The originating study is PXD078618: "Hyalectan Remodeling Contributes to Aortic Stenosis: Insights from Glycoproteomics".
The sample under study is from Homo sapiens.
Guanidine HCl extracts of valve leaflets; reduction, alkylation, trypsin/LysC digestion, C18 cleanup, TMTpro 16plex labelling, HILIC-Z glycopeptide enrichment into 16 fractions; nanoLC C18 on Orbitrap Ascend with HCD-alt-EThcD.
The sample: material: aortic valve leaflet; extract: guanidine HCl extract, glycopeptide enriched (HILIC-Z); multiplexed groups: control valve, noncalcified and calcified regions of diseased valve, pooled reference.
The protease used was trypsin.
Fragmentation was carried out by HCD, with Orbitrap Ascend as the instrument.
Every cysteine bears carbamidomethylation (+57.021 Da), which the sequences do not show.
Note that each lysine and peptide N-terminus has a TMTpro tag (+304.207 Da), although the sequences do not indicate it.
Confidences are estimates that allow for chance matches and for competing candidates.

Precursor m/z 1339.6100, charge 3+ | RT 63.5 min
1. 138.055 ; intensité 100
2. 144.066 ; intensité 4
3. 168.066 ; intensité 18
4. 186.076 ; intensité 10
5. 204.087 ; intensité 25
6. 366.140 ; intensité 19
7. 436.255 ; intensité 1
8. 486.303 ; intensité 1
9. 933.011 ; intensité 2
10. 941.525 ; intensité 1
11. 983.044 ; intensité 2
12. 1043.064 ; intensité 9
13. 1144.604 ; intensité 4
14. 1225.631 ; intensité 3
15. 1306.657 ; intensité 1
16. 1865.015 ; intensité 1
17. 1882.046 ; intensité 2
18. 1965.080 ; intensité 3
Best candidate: no confident match
Neutral mass: 4015.808 Da